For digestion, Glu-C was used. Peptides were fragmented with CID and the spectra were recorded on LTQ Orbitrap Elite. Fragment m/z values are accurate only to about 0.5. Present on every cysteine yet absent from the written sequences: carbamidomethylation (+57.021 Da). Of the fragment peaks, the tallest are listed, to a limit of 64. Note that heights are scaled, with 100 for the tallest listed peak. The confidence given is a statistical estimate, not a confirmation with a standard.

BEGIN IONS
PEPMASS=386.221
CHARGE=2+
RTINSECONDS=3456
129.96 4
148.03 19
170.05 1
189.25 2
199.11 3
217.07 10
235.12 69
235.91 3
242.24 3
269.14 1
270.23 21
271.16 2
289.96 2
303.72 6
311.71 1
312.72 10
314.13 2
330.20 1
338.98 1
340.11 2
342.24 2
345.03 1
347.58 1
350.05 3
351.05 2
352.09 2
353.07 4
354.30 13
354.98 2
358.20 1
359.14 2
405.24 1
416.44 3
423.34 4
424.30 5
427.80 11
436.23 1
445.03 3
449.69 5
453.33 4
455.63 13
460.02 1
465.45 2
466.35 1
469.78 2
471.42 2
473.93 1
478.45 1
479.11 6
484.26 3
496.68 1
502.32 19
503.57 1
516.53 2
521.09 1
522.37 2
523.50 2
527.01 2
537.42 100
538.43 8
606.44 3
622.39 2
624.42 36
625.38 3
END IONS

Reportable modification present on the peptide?
None to report.

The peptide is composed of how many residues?
7 residues long.

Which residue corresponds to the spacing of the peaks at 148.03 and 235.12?
Here the gap is 87.09, a match for serine (S) with its residue mass of 87.03.

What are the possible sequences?
RLPGISE
Certainty: confident

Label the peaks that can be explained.
148.03 (y1); 235.12 (y2); 502.32 (y5); 270.23 (b2); 424.30 (b4); 537.42 (b5); 624.42 (b6); 312.72 (b6^2); 217.07 (y2-18); 484.26 (y5-18); 606.44 (b6-18); 242.24 (a2); 538.43 (b5 isotope); 625.38 (b6 isotope)

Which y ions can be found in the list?
y1, y2 and y5.

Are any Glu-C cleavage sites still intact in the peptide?
None were missed.

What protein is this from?
Probable succinate dehydrogenase [ubiquinone] flavoprotein subunit, mitochondrial (sdh1, Q9UTJ7), residues 372 to 378.

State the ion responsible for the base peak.
Ion: b5. m/z: 537.42. Corresponds to the first 5 residues (RLPGI), charge 1+.